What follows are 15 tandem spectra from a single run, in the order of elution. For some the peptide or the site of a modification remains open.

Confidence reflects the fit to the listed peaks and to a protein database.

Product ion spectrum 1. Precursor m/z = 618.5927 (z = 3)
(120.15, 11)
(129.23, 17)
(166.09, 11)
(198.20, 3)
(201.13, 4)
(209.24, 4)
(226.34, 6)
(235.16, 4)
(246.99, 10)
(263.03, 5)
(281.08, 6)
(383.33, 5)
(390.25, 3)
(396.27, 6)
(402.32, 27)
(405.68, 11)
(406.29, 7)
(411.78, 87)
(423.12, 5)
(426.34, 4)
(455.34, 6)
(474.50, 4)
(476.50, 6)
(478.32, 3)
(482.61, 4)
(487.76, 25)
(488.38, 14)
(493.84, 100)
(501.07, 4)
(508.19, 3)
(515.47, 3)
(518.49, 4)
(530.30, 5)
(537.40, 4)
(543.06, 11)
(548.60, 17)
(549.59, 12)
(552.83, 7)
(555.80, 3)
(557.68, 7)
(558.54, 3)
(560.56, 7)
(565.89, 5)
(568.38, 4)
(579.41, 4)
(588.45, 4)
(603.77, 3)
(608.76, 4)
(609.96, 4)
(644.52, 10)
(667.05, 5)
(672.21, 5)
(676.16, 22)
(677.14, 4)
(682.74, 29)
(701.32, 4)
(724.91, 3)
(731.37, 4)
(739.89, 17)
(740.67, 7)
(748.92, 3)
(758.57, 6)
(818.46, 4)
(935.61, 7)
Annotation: no ion series assigned
Assignment: no reliable match

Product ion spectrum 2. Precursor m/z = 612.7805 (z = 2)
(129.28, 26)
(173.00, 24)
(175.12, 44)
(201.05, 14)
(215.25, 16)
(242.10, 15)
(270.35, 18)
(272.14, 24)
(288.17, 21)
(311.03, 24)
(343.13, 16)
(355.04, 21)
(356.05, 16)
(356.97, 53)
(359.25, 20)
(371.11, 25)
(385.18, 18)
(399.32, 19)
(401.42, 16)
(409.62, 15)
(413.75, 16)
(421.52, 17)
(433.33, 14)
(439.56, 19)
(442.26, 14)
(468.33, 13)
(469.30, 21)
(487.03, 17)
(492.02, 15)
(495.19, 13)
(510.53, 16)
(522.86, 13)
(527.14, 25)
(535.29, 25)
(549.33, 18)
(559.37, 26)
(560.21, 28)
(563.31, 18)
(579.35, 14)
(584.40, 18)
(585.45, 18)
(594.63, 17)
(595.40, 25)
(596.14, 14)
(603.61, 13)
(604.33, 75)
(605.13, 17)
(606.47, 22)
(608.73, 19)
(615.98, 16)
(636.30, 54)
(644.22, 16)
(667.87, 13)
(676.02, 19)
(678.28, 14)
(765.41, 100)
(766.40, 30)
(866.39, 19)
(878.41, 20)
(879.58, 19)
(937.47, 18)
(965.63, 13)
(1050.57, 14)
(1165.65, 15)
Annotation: b2 at 173.00; y1 at 175.12; b3-H2O at 242.10; b5-H2O at 442.26; y4 at 535.29; y10++ at 584.40; y5 at 636.30; y6 at 765.41; y6 isotope at 766.40; y7 at 878.41; b10 at 1050.57
Assignment: GDSSLETC[Carbamidomethyl]TVR, 99%

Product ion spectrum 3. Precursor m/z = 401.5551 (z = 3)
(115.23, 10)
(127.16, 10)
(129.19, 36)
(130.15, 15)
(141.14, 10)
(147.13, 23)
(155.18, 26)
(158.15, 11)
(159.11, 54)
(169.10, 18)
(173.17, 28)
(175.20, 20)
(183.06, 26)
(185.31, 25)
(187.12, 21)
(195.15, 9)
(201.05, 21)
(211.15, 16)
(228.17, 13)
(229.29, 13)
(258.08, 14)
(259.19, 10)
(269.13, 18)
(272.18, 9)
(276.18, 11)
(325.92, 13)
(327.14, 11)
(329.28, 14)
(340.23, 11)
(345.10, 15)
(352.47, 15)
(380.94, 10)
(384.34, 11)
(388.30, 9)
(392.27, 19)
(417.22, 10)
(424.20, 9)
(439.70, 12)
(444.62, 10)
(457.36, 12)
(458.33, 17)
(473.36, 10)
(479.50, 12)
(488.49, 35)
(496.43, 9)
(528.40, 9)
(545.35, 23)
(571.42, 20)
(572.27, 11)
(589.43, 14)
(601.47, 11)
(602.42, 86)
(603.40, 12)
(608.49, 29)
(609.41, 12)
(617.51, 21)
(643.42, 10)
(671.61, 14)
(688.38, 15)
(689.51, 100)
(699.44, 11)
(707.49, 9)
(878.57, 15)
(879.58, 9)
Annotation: y1-H2O at 129.19; y1 at 147.13; b2-NH3 at 211.15; b2 at 228.17; y2 at 276.18; y9++ at 488.49; b5 at 496.43; y10++ at 545.35; y5 at 608.49; y5 isotope at 609.41; y6 at 707.49; y8 at 878.57; y8 isotope at 879.58
Assignment: INPGNVGFKEK, 90%

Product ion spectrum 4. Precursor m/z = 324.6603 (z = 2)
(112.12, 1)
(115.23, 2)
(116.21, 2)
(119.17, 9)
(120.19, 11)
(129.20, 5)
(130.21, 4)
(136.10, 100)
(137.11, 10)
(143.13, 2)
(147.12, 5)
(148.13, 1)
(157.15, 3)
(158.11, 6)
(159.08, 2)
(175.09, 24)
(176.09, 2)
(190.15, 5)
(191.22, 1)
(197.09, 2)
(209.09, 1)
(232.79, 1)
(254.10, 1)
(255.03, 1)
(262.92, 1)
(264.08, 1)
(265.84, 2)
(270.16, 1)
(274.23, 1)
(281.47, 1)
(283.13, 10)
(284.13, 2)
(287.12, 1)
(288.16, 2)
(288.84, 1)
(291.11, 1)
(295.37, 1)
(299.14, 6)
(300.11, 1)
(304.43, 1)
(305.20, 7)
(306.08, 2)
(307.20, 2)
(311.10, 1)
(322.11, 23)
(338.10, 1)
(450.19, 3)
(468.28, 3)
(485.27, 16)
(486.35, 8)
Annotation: no ion series assigned
Assignment: unknown

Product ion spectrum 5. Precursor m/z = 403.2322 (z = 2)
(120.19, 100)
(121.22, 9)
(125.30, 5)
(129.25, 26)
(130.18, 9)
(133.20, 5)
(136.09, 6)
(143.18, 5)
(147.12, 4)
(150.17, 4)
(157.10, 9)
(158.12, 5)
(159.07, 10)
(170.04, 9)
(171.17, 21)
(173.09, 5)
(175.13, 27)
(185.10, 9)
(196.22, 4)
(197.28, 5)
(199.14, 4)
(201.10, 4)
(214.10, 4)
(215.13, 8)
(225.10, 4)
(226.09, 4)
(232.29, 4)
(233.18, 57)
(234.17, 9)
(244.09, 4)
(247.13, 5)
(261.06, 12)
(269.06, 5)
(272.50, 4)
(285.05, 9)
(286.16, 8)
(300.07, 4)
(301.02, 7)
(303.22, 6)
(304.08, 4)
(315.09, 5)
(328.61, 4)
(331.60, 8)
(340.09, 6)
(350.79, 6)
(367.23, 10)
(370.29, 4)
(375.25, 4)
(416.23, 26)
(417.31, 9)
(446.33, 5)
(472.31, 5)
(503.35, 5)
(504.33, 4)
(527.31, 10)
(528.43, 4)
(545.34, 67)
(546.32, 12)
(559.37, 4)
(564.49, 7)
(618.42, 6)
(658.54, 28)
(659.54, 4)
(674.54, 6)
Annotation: no ion series assigned
Assignment: none found

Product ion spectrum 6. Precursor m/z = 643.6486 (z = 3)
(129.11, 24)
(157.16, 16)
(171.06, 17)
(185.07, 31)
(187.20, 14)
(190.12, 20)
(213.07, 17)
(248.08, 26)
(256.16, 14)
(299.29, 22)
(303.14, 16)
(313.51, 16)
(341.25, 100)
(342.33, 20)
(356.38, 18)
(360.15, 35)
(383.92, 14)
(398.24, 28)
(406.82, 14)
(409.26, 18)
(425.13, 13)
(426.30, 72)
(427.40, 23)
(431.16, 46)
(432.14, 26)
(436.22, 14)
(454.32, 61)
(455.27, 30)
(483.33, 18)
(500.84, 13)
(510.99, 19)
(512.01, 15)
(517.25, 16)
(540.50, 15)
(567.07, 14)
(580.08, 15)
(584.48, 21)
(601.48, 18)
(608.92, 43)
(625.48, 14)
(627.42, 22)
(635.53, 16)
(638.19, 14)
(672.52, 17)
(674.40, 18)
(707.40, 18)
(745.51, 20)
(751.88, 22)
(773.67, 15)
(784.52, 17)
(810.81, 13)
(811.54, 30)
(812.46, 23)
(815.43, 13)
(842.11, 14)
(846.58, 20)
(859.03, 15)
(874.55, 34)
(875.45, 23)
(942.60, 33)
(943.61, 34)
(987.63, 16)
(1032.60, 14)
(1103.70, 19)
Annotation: y2 at 248.08; y4-NH3 at 483.33; y5 at 601.48; y6 at 672.52; y7 at 773.67; b7 at 811.54; y8 at 874.55; y8 isotope at 875.45; b8 at 942.60; y9 at 987.63
Assignment: ARDWPNAMITTATHDTK, 60%

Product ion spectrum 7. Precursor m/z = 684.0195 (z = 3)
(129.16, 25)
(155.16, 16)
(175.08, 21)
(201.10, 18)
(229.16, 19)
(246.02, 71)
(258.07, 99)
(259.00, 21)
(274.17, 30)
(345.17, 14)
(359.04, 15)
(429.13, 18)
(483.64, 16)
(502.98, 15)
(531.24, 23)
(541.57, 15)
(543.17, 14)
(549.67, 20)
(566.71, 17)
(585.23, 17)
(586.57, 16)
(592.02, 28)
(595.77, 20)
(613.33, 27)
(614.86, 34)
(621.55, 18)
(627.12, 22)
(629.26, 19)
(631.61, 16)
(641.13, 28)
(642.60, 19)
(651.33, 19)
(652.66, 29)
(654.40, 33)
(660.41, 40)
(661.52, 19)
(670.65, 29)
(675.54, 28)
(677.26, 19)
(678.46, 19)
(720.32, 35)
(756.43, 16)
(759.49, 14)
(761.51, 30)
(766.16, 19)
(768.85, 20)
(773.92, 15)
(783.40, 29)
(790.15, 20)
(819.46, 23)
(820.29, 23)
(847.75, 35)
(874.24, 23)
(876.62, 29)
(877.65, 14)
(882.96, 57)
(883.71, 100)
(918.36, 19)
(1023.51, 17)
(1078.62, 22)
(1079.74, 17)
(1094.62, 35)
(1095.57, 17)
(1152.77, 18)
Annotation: no ion series assigned
Assignment: no peptide assigned

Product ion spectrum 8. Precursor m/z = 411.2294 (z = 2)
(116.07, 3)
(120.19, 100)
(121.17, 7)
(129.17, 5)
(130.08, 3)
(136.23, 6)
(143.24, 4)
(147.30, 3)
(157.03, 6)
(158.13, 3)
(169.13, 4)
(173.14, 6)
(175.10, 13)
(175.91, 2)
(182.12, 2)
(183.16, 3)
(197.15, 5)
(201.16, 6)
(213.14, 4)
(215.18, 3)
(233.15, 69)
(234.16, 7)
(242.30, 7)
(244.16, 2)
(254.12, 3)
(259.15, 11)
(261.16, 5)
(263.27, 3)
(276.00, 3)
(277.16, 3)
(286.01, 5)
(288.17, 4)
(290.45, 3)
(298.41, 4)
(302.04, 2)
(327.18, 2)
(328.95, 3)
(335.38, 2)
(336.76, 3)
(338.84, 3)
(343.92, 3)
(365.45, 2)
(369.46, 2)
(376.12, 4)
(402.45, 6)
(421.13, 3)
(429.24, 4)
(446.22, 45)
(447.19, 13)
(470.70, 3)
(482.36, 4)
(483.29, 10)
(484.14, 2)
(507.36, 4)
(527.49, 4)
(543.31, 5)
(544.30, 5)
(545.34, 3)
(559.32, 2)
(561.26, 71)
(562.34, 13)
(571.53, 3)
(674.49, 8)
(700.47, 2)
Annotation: no ion series assigned
Assignment: unknown

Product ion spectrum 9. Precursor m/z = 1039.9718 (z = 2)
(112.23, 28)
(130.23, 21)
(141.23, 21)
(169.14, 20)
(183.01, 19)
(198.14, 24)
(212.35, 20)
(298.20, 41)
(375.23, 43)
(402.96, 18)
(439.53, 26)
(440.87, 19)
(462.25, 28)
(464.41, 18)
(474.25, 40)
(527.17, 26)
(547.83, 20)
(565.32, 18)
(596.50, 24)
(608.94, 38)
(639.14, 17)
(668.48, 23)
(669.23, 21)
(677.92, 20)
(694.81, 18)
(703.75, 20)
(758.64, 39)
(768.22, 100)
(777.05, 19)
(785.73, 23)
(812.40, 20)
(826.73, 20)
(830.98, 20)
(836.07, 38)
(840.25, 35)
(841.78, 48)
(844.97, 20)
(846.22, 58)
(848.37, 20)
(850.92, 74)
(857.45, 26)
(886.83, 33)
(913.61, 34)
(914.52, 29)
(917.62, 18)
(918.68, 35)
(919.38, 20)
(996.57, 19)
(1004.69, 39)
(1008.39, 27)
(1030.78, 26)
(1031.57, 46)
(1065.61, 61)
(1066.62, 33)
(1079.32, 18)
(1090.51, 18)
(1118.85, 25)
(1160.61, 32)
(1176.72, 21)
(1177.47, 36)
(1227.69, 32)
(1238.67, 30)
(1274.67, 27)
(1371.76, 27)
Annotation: no ion series assigned
Assignment: unassigned

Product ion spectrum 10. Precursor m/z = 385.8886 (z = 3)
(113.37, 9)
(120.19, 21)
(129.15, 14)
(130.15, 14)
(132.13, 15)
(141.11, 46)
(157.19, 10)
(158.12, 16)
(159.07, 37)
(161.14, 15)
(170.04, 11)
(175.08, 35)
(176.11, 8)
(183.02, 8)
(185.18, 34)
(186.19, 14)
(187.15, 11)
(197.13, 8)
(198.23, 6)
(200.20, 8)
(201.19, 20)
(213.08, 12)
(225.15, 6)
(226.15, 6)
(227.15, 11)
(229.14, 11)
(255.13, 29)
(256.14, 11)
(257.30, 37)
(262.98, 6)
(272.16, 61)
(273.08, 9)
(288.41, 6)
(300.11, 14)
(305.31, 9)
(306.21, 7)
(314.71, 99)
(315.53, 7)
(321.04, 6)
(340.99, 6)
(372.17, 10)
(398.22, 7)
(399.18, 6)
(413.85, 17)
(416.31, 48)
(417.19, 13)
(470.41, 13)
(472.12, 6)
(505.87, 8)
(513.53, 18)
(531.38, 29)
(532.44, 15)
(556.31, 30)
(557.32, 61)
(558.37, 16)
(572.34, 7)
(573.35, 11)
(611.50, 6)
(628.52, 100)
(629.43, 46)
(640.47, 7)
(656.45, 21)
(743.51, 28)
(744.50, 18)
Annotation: y1-H2O at 157.19; y1-NH3 at 158.12; imm(W) at 159.07; y1 at 175.08; a2 at 272.16; y2 at 288.41; b2 at 300.11; y5++ at 314.71; y6++ at 372.17; y3 at 416.31; y3 isotope at 417.19; y4 at 531.38; y5-NH3 at 611.50; y5 at 628.52; y5 isotope at 629.43; y6 at 743.51
Assignment: IWIDPDKLR, 95%

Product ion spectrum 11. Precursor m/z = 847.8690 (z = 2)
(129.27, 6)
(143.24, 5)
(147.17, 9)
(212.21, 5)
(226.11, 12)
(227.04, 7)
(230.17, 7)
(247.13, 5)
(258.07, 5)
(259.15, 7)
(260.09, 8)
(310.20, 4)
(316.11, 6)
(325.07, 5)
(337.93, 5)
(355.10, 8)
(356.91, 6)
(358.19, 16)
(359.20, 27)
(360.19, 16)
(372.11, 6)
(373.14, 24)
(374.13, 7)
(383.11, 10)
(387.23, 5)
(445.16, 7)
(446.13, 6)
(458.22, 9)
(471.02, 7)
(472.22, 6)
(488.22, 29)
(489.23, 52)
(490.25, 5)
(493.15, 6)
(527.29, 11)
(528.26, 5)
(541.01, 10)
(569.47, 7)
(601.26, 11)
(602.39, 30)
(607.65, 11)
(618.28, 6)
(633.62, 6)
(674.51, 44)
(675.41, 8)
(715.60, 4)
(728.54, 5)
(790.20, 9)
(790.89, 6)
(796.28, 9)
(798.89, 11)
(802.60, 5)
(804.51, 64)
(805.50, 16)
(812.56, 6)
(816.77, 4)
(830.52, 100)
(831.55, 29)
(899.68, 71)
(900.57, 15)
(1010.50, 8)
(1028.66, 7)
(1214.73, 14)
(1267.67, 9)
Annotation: no ion series assigned
Assignment: no confident match

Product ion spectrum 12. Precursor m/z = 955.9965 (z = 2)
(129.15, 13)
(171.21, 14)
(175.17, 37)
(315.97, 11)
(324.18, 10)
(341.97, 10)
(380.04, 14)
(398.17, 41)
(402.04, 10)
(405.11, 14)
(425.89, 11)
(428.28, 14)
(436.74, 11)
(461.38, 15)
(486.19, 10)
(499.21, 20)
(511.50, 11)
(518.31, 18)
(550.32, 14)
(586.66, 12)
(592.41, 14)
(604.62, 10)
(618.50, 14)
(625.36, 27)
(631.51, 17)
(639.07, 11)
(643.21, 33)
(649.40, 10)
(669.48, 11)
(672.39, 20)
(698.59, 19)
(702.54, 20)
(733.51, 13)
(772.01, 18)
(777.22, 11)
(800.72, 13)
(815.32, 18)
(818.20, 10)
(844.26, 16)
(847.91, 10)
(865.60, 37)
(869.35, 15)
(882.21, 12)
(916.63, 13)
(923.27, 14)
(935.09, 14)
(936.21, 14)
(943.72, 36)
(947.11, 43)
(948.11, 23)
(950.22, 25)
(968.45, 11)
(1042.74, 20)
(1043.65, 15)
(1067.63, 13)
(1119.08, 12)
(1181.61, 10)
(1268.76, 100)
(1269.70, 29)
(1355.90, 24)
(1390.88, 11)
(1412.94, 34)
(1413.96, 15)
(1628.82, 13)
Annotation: no ion series assigned
Assignment: no confident match

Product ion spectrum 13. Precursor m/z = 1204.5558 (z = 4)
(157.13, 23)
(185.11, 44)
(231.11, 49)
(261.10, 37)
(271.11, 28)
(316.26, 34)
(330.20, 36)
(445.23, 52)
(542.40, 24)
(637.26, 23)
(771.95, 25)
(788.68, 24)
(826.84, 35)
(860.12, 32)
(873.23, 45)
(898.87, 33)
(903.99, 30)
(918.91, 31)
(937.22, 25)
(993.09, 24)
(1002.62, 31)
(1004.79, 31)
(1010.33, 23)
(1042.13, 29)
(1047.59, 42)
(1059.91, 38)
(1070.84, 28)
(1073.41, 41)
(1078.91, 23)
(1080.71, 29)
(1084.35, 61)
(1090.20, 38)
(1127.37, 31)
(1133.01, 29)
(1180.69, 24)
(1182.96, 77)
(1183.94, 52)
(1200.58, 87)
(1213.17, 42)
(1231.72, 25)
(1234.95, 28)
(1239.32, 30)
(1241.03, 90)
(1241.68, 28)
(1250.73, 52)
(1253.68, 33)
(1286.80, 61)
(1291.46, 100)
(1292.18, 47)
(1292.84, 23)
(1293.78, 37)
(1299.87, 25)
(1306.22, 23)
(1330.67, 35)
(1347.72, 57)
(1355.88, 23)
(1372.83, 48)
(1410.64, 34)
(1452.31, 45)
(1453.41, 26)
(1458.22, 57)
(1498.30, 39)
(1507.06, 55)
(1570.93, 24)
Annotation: no ion series assigned
Assignment: unassigned

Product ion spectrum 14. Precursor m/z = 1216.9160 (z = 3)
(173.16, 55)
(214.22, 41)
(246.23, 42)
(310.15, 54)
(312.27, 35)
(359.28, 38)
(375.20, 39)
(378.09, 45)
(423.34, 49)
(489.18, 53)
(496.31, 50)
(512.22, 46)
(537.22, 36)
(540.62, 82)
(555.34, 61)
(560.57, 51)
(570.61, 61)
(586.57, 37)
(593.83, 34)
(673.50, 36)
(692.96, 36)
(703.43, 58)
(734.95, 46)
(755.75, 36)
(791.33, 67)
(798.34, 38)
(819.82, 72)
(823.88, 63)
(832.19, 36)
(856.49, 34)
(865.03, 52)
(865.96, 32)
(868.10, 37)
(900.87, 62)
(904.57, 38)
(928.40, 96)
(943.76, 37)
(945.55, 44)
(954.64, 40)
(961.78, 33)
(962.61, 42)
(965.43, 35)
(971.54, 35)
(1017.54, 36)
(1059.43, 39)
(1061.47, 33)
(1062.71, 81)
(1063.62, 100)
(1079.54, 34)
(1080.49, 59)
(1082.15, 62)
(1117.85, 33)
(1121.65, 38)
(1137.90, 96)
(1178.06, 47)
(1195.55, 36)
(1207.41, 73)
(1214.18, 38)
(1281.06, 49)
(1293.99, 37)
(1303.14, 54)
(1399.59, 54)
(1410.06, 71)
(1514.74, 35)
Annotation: y2 at 246.23; y3 at 375.20; y4 at 489.18; y6 at 703.43; b16++ at 865.03; b9 at 965.43; y9 at 1062.71; b10 at 1080.49; y19++ at 1082.15; b13 at 1399.59
Assignment: RVYDTSDGADGYVSLEVSPYLALDTEETLNEAR, 90%

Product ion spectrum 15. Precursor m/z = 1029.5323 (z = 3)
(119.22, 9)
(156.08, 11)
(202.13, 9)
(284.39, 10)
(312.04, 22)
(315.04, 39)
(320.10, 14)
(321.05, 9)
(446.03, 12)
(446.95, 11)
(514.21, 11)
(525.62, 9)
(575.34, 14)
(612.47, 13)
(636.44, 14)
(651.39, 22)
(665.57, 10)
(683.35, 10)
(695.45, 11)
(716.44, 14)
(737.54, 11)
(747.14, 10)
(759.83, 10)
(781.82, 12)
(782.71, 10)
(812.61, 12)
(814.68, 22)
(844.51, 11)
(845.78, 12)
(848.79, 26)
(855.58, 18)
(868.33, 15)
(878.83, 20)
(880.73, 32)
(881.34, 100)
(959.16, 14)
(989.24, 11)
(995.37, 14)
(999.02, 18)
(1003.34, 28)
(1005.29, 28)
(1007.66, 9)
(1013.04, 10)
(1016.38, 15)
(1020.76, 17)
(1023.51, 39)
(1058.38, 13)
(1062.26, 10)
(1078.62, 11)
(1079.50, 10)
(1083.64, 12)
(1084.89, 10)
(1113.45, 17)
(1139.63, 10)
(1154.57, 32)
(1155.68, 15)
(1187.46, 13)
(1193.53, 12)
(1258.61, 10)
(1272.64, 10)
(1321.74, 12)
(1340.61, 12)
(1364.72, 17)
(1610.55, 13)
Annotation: no ion series assigned
Assignment: not identified

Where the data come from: The origin of the sample is Methylorubrum extorquens PA1. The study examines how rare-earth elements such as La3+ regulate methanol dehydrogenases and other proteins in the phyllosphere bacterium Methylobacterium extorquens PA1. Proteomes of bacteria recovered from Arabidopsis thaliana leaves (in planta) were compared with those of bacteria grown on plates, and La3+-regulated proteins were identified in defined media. Experimental condition: strain: PA1; material: bacterial cells. Digest: trypsin. Mass spectrometer Orbitrap Fusion, fragmentation HCD. Low-resolution MS/MS; allow 0.5 m/z on fragment masses.